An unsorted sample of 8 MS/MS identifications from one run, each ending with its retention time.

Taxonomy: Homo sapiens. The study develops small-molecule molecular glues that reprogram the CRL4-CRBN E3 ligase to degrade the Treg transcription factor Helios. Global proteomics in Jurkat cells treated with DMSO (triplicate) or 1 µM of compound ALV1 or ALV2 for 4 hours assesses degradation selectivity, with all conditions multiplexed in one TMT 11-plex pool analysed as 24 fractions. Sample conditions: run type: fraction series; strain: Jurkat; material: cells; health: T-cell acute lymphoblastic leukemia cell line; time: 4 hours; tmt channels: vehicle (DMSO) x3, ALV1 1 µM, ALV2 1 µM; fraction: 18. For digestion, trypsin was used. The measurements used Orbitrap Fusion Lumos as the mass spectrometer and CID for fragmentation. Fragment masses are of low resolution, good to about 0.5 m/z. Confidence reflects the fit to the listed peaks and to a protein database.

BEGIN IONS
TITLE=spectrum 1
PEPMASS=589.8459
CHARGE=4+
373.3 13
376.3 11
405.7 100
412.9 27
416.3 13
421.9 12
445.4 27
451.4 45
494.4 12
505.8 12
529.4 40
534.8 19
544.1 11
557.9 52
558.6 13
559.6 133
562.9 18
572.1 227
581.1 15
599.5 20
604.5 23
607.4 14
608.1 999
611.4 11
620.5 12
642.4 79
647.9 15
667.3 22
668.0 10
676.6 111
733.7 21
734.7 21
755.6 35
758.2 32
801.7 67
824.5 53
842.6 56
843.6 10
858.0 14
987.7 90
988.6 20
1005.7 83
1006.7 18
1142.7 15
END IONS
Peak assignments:
| m/z | ion |
|---|---|
| 405.7 | y8+++ |
| 451.4 | y9+++ |
| 529.4 | b3 |
| 559.6 | y7++ |
| 572.1 | b8++ |
| 604.5 | y3 |
| 608.1 | y8++ |
| 642.4 | b4 |
| 676.6 | y9++ |
| 755.6 | b5 |
| 758.2 | y10++ |
| 801.7 | y11++ |
| 824.5 | b6-H2O |
| 842.6 | b6 |
| 843.6 | b6 isotope |
| 987.7 | b7-H2O |
| 988.6 | b7-H2O isotope |
| 1005.7 | b7 |
| 1006.7 | b7 isotope |
| 1142.7 | b8 |
Leading candidate: [TMT6plex]-ADLILSYHPPIFRPMK[TMT6plex]
P(correct): 99%
Other contenders: none
Retention time: 175.4 min

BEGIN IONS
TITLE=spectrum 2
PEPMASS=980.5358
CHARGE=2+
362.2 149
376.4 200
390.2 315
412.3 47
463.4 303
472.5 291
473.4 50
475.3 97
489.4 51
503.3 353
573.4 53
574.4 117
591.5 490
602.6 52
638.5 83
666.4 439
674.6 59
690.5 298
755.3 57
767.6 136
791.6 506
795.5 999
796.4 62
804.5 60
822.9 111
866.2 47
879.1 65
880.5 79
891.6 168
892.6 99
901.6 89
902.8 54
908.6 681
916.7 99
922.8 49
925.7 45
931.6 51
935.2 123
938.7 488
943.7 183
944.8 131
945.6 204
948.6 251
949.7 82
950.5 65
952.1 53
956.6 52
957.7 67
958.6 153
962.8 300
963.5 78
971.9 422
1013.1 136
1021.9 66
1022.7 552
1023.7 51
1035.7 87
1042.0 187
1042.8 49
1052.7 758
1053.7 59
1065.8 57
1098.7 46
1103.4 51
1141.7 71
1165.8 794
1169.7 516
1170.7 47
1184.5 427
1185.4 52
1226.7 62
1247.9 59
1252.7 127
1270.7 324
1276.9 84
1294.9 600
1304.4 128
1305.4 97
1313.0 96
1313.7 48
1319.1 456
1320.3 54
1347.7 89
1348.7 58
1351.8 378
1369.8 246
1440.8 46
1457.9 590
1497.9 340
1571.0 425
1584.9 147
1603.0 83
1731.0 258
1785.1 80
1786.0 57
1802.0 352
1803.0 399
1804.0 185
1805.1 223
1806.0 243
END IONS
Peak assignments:
| m/z | ion |
|---|---|
| 362.2 | a1 |
| 376.4 | y1 |
| 390.2 | b1 |
| 463.4 | y2 |
| 475.3 | a2 |
| 503.3 | b2 |
| 573.4 | y3-H2O |
| 574.4 | y3-NH3 or y8-H2O++ |
| 591.5 | y3 |
| 638.5 | a3 |
| 666.4 | b3 |
| 690.5 | y4 |
| 791.6 | y5 |
| 795.5 | b4 |
| 796.4 | b4 isotope |
| 880.5 | a5 |
| 891.6 | b5-NH3 |
| 892.6 | b5-NH3 isotope |
| 908.6 | b5 |
| 938.7 | y6 |
| 971.9 | parent-H2O++ |
| 1022.7 | b6 |
| 1023.7 | b6 isotope |
| 1035.7 | y7-NH3 |
| 1052.7 | y7 |
| 1053.7 | y7 isotope |
| 1141.7 | a7 |
| 1165.8 | y8 |
| 1169.7 | b7 |
| 1170.7 | b7 isotope |
| 1252.7 | b8-H2O |
| 1270.7 | b8 |
| 1276.9 | y9-H2O |
| 1294.9 | y9 |
| 1351.8 | b9-H2O |
| 1369.8 | b9 |
| 1440.8 | y10-NH3 |
| 1457.9 | y10 |
| 1497.9 | b10 |
| 1571.0 | y11 |
| 1584.9 | b11 |
Leading candidate: [TMT6plex]-C[Carbamidomethyl]LYELNFTVQSK[TMT6plex]
P(correct): 99%
Other contenders: none
Retention time: 159.1 min

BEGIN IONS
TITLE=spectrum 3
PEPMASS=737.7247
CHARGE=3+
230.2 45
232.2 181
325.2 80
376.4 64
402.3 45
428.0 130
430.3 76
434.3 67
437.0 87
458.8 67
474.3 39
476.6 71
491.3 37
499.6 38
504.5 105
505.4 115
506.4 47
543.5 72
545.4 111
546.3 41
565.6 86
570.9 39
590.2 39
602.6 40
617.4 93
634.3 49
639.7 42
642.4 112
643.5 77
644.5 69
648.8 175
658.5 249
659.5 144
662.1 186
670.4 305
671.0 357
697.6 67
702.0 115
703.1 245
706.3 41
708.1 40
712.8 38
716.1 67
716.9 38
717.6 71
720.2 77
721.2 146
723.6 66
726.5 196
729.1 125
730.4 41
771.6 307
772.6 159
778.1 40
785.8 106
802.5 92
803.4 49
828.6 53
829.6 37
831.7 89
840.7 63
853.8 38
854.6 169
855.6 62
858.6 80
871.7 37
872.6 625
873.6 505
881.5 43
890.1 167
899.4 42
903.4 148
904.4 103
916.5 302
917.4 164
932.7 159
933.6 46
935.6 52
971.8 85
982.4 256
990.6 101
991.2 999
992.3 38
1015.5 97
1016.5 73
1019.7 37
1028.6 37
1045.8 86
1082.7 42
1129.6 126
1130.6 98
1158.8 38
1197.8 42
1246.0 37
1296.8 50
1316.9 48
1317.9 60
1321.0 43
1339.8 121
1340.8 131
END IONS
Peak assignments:
| m/z | ion |
|---|---|
| 232.2 | y2 |
| 434.3 | y4 |
| 437.0 | b6++ |
| 458.8 | y8++ |
| 474.3 | b2 |
| 505.4 | y5 |
| 506.4 | y5 isotope |
| 545.4 | b3 |
| 546.3 | b3 isotope |
| 565.6 | y10++ |
| 642.4 | y6 |
| 648.8 | b10++ |
| 658.5 | b4 |
| 670.4 | y12++ |
| 721.2 | y13++ |
| 771.6 | b5 |
| 772.6 | b5 isotope |
| 785.8 | b12++ |
| 802.5 | y7 |
| 803.4 | y7 isotope |
| 872.6 | b6 |
| 899.4 | y8-NH3 |
| 916.5 | y8 |
| 917.4 | y8 isotope |
| 990.6 | b16++ |
| 1015.5 | y9 |
| 1016.5 | y9 isotope |
| 1082.7 | b8 |
| 1129.6 | y10 |
| 1130.6 | y10 isotope |
| 1339.8 | y12 |
Leading candidate: [TMT6plex]-LMALLTPLNVNC[Carbamidomethyl]HASDGR
P(correct): 99%
Other contenders: none
Retention time: 179.2 min

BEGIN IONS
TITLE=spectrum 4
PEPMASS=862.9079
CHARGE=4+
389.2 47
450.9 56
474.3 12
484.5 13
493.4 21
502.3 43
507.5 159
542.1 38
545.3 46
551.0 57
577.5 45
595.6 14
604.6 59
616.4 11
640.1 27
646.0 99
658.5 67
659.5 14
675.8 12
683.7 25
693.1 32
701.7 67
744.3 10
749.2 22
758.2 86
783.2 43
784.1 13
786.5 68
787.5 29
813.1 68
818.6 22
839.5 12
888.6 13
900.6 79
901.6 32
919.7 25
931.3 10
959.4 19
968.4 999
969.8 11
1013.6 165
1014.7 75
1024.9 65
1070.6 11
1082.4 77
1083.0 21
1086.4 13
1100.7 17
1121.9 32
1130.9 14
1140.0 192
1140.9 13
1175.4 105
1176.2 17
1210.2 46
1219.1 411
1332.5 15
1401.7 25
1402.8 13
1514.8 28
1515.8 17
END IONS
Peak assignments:
| m/z | ion |
|---|---|
| 507.5 | b7++ |
| 545.3 | b3 |
| 604.6 | y10++ |
| 646.0 | y18+++ |
| 658.5 | b4 |
| 659.5 | b4 isotope |
| 758.2 | b12++ |
| 786.5 | b5 |
| 787.5 | b5 isotope |
| 818.6 | y15++ |
| 900.6 | b6 |
| 901.6 | b6 isotope |
| 919.7 | y17++ |
| 968.4 | y18++ |
| 1013.6 | b7 |
| 1014.7 | b7 isotope |
| 1070.6 | y9 |
| 1082.4 | y20++ |
| 1100.7 | b8 |
| 1140.0 | y21++ |
| 1175.4 | y22++ |
| 1401.7 | b11 |
| 1402.8 | b11 isotope |
| 1514.8 | b12 |
| 1515.8 | b12 isotope |
Leading candidate: [TMT6plex]-DEALQNISADDLPDSASQAAHPQDSAFSYR
P(correct): 99%
Other contenders: none
Retention time: 119.1 min

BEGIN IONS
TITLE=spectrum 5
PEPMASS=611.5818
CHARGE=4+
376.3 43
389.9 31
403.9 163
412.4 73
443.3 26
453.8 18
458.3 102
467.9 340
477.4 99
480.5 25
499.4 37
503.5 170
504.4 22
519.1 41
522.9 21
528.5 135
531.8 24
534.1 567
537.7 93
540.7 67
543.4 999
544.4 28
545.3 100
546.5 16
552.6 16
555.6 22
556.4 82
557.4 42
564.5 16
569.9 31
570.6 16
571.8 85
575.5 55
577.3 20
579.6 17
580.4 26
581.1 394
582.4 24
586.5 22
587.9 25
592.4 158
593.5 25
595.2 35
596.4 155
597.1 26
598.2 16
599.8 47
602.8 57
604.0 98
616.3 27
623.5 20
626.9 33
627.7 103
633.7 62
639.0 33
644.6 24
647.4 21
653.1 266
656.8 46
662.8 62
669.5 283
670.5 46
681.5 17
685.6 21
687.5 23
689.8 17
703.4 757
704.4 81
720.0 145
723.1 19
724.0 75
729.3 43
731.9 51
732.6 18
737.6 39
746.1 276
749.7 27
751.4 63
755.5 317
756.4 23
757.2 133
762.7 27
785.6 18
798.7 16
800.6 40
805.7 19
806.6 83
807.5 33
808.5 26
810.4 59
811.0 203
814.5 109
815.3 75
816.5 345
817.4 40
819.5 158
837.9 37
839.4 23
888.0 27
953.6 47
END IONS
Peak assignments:
| m/z | ion |
|---|---|
| 403.9 | b5++ |
| 443.3 | b2 |
| 458.3 | y4 |
| 467.9 | b6++ |
| 477.4 | y9++ |
| 503.5 | b7++ |
| 528.5 | a3 |
| 543.4 | b12+++ |
| 545.3 | y5 |
| 546.5 | y5 isotope |
| 556.4 | b3 |
| 581.1 | b13+++ |
| 592.4 | y16+++ |
| 596.4 | b9++ |
| 616.3 | y6 |
| 653.1 | b10++ |
| 669.5 | b4 |
| 670.5 | b4 isotope |
| 703.4 | y7 |
| 704.4 | y7 isotope |
| 720.0 | y13++ |
| 746.1 | b11++ |
| 755.5 | y14++ |
| 757.2 | b19+++ |
| 806.6 | b5 |
| 807.5 | b5 isotope |
| 814.5 | b12++ |
| 816.5 | y8 |
| 817.4 | y8 isotope |
| 819.5 | y15++ |
| 953.6 | y9 |
Leading candidate: [TMT6plex]-NVLLHQAGEIWHISASPADR
P(correct): 99%
Other contenders: none
Retention time: 125.4 min

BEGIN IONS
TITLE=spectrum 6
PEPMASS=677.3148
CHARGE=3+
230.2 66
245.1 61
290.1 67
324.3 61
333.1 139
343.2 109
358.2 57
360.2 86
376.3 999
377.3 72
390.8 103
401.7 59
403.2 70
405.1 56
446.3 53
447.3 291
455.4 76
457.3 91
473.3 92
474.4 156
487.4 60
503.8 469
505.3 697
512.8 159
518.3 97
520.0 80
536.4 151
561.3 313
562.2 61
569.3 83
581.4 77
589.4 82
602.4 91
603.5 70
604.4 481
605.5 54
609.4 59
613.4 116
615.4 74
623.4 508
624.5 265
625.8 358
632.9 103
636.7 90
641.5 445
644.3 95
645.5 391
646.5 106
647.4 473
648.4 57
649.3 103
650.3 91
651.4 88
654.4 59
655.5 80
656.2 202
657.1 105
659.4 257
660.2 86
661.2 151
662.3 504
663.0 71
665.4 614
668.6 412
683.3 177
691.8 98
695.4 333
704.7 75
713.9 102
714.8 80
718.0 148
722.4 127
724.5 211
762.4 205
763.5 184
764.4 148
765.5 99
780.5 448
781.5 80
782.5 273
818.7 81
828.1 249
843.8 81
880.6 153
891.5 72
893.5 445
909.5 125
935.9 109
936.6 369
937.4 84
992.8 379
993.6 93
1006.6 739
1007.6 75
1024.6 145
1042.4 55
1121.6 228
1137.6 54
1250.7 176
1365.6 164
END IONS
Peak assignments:
| m/z | ion |
|---|---|
| 376.3 | y1 |
| 377.3 | y1 isotope |
| 390.8 | y4++ |
| 455.4 | y5++ |
| 457.3 | b2 |
| 487.4 | y2-H2O |
| 503.8 | b6++ |
| 505.3 | y2 |
| 512.8 | y6++ |
| 561.3 | b7++ |
| 569.3 | y7++ |
| 604.4 | b3 |
| 605.5 | b3 isotope |
| 625.8 | b8++ |
| 647.4 | y3-H2O |
| 665.4 | y3 |
| 683.3 | b9++ |
| 713.9 | y9++ |
| 762.4 | y4-H2O |
| 780.5 | y4 |
| 781.5 | y4 isotope |
| 828.1 | b11++ |
| 843.8 | y11++ |
| 891.5 | y5-H2O |
| 893.5 | b5 |
| 909.5 | y5 |
| 1006.6 | b6 |
| 1007.6 | b6 isotope |
| 1024.6 | y6 |
| 1121.6 | b7 |
| 1137.6 | y7 |
| 1250.7 | b8 |
| 1365.6 | b9 |
Leading candidate: [TMT6plex]-NLM[Oxidation]C[Carbamidomethyl]ELDEDC[Carbamidomethyl]EK[TMT6plex]
P(correct): 99%
Other contenders: none
Retention time: 68.4 min

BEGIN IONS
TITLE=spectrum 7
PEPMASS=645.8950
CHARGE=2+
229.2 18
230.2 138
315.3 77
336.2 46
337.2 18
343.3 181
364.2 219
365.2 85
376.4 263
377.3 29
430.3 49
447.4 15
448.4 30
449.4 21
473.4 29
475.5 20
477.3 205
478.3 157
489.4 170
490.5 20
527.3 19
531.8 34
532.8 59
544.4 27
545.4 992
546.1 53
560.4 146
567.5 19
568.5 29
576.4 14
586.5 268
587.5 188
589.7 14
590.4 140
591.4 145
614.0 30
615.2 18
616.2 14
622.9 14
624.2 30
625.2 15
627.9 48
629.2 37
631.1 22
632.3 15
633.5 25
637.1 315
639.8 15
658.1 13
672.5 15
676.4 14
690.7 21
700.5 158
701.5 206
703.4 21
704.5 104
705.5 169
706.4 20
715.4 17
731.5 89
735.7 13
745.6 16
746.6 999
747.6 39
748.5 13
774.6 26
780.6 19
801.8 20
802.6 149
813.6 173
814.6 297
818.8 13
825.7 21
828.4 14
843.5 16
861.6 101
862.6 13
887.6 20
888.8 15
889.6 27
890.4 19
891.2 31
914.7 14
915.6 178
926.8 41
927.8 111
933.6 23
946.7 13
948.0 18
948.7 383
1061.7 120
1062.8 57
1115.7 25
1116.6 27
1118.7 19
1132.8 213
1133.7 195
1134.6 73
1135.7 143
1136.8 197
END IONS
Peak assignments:
| m/z | ion |
|---|---|
| 315.3 | a1 |
| 343.3 | b1 |
| 376.4 | y1 |
| 377.3 | y1 isotope |
| 430.3 | b2 |
| 489.4 | y2 |
| 490.5 | y2 isotope |
| 545.4 | b3 |
| 560.4 | y3 |
| 637.1 | parent-H2O++ |
| 731.5 | b4 |
| 746.6 | y4 |
| 747.6 | y4 isotope |
| 774.6 | a5 |
| 802.6 | b5 |
| 861.6 | y5 |
| 862.6 | y5 isotope |
| 915.6 | b6 |
| 948.7 | y6 |
Leading candidate: [TMT6plex]-ISDWALK[TMT6plex]
P(correct): 99%
Other contenders: none
Retention time: 122.5 min

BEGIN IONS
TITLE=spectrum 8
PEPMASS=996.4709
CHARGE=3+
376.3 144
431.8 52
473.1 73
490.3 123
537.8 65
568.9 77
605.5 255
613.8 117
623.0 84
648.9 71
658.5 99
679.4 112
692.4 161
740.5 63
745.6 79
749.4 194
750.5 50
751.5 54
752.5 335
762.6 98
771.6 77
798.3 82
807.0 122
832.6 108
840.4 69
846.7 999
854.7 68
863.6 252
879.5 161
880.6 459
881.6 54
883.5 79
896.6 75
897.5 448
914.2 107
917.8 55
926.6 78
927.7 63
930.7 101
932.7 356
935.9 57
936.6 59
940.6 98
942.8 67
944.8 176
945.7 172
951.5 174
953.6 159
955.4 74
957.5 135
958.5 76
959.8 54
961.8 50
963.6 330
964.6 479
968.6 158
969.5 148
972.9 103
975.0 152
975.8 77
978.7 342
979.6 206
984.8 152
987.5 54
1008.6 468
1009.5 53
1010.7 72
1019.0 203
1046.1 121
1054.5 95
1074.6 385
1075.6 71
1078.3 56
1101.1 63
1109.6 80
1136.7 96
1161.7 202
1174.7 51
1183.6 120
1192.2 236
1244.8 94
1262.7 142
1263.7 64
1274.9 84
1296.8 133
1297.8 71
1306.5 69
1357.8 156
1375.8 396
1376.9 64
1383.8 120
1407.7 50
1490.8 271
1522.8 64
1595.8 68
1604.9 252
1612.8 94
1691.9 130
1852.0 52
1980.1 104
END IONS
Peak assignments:
| m/z | ion |
|---|---|
| 376.3 | y1 |
| 490.3 | y2 |
| 568.9 | y8++ |
| 605.5 | y3 |
| 648.9 | y9++ |
| 658.5 | b4 |
| 679.4 | b11-H2O++ |
| 692.4 | y10++ |
| 740.5 | y11-H2O++ |
| 745.6 | b5 |
| 749.4 | y11++ |
| 752.5 | y4 |
| 807.0 | y12++ |
| 832.6 | b6 |
| 846.7 | b14++ |
| 863.6 | y13++ or y5-NH3 |
| 880.6 | y5 |
| 881.6 | y5 isotope |
| 914.2 | y14++ |
| 926.6 | b15++ |
| 951.5 | y6 |
| 957.5 | y15++ |
| 1008.6 | y7 |
| 1009.5 | y7 isotope |
| 1019.0 | b17++ |
| 1054.5 | b18++ |
| 1074.6 | b8 |
| 1075.6 | b8 isotope |
| 1109.6 | b19-H2O++ |
| 1136.7 | y8 |
| 1161.7 | b9 |
| 1192.2 | b20++ |
| 1244.8 | b10-H2O |
| 1262.7 | b10 |
| 1263.7 | b10 isotope |
| 1296.8 | y9 |
| 1357.8 | b11-H2O |
| 1375.8 | b11 |
| 1376.9 | b11 isotope |
| 1383.8 | y10 |
| 1490.8 | b12 |
| 1595.8 | y12-NH3 |
| 1604.9 | b13 |
| 1612.8 | y12 |
| 1691.9 | b14 |
| 1852.0 | b15 |
| 1980.1 | b16 |
Leading candidate: [TMT6plex]-EALDSSLESTLDNSC[Carbamidomethyl]QGAQM[Oxidation]DNK[TMT6plex]
P(correct): 99%
Other contenders: none
Retention time: 107.7 min